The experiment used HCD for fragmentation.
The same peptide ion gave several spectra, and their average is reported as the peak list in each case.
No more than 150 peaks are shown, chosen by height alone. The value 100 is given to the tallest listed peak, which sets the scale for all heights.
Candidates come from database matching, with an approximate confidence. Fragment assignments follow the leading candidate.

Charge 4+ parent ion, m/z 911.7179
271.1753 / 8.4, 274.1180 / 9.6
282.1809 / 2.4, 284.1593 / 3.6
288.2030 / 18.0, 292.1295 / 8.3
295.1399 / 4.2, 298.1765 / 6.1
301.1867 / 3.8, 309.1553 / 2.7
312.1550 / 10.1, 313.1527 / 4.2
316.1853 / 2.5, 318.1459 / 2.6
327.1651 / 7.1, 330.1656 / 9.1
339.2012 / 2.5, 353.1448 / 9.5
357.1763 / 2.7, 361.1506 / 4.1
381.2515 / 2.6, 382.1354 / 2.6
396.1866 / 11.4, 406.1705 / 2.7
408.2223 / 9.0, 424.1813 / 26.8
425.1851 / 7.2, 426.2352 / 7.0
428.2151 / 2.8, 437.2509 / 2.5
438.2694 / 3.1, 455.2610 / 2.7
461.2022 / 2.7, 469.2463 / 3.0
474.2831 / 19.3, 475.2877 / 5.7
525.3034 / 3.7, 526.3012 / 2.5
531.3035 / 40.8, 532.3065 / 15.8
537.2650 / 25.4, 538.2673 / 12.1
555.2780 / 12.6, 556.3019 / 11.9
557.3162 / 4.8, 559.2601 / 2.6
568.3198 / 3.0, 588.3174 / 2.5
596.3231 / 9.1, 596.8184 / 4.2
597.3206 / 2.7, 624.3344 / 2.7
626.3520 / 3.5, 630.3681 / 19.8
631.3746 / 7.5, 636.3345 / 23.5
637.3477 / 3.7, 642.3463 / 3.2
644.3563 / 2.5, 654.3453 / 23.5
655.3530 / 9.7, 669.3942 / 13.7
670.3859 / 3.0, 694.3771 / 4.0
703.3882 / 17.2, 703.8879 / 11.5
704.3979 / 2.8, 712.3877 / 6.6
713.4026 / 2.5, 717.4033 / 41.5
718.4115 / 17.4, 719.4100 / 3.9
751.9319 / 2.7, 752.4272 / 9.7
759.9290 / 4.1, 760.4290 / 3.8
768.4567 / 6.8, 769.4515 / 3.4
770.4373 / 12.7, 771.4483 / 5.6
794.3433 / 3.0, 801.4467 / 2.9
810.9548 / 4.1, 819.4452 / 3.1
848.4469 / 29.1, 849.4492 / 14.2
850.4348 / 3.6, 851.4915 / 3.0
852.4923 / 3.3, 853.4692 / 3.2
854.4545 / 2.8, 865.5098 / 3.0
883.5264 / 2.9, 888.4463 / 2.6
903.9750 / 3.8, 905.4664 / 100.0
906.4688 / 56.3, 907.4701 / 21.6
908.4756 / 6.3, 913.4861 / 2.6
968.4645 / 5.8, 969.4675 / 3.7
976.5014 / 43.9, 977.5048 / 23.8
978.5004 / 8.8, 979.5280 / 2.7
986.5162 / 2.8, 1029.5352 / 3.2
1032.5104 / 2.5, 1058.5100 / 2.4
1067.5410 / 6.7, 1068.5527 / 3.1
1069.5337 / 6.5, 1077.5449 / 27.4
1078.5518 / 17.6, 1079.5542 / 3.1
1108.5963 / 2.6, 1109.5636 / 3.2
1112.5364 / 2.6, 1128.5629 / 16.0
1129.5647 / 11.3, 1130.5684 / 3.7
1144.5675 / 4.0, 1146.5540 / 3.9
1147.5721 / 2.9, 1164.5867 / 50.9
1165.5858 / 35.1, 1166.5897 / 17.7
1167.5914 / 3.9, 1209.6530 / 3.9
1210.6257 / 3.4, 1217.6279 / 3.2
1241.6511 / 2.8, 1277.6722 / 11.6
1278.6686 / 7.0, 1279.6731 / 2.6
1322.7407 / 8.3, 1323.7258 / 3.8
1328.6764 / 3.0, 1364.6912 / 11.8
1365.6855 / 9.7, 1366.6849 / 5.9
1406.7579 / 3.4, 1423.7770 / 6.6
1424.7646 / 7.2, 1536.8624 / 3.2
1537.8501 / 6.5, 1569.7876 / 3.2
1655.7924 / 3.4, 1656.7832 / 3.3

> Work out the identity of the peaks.
288.2030,y2 +IR
474.2831,y3 +W
531.3035,y4 +G
630.3681,y5 +V
717.4033,y6 +S
848.4469,y7 +M
905.4664,y8 +G
976.5014,y9 +A
1077.5449,y10 +T
1164.5867,y11 +S
1277.6722,y12 +L
1364.6912,y13 +S
1655.7924,y16 +SGF
555.2780,b6
654.3453,b7 +V
1108.5963,b11
1209.6530,b12 +T
1322.7407,b13 +L
1423.7770,b14 +T
712.3877,b14^2+
1536.8624,b15 +L
819.4452,b16^2+ +T
271.1753,y2-NH3
888.4463,y8-NH3
1146.5540,y11-H2O
1147.5721,y11-NH3
353.1448,b4-H2O
424.1813,b5-H2O
537.2650,b6-H2O
636.3345,b7-H2O
596.3231,b12-H2O^2+
1406.7579,b14-NH3
703.3882,b14-H2O^2+
759.9290,b15-H2O^2+
810.9548,b16-NH3^2+
986.5162,b19-NH3^2+
1029.5352,b20-H2O^2+
626.3520,a7
274.1180,int(FSG-H2O)
282.1809,int(PAL)
292.1295,int(FSG)
298.1765,int(TLT-H2O)
309.1553,int(PTQ-H2O)
313.1527,int(SGPA)
316.1853,int(TLT)
318.1459,int(LTC)
327.1651,int(PTQ)
339.2012,int(GPAL)
361.1506,int(TAGM)
381.2515,int(PALV)
428.2151,int(PTQT)
455.2610,int(KPTQ)
642.3463,int(PTQTLT)
425.1851,b5-H2O 13C
475.2877,y3 13C
532.3065,y4 13C
538.2673,b6-H2O 13C
596.8184,b12-H2O^2+ 13C
597.3206,b12-H2O^2+ 13C2
631.3746,y5 13C
637.3477,b7-H2O 13C
655.3530,b7 13C
703.8879,b14-H2O^2+ 13C
704.3979,b14-H2O^2+ 13C2
718.4115,y6 13C
719.4100,y6 13C2
760.4290,b15-H2O^2+ 13C
849.4492,y7 13C
906.4688,y8 13C
907.4701,y8 13C2
908.4756,y8 13C3
977.5048,y9 13C
978.5004,y9 13C2
1078.5518,y10 13C
1079.5542,y10 13C2
1165.5858,y11 13C
1166.5897,y11 13C2
1167.5914,y11 13C3
1278.6686,y12 13C
1279.6731,y12 13C2
1323.7258,b13 13C
1365.6855,y13 13C
1366.6849,y13 13C2
1424.7646,b14 13C
1656.7832,y16 13C

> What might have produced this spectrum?
1. ESGPALVKPTQTLTLTCTFSGFSLSTAGMSVGWIR: high, 99%

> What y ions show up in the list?
y2, y3, y4, y5, y6, y7, y8, y9, y10, y11, y12, y13 and y16.

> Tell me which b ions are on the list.
b6, b7, b11, b12, b13, b14, b15 and b16.

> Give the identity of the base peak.
Ion y8 is the peak at m/z 905.4664: the last 8 residues (GMSVGWIR), charge 1+.